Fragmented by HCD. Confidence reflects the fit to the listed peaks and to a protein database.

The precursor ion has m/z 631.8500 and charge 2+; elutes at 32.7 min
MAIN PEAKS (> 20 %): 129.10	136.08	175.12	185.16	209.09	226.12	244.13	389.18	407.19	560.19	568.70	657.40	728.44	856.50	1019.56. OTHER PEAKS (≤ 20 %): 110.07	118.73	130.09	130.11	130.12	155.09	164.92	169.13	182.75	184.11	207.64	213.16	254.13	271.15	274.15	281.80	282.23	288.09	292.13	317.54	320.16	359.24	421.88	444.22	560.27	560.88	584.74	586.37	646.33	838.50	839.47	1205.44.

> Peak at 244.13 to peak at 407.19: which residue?
Observed difference: 163.06. Matching residue: tyrosine (Y). Residue mass: 163.06.

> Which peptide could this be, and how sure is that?
DKYQAAVQALR
Confidence: 0.99

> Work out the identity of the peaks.
| m/z | ion |
|---|---|
| 175.12 | y1 |
| 359.24 | y3 |
| 586.37 | y5 |
| 657.40 | y6 |
| 728.44 | y7 |
| 856.50 | y8 |
| 1019.56 | y9 |
| 244.13 | b2 |
| 407.19 | b3 |
| 839.47 | y8-NH3 |
| 226.12 | b2-H2O |
| 389.18 | b3-H2O |
| 444.22 | b8-NH3(2+) |
| 292.13 | int(YQ) |
| 136.08 | Imm-Y |

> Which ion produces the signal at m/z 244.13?
Peak at m/z 244.13, assigned b2: the first 2 residues (DK), charge 1+.

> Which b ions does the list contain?
b2 and b3.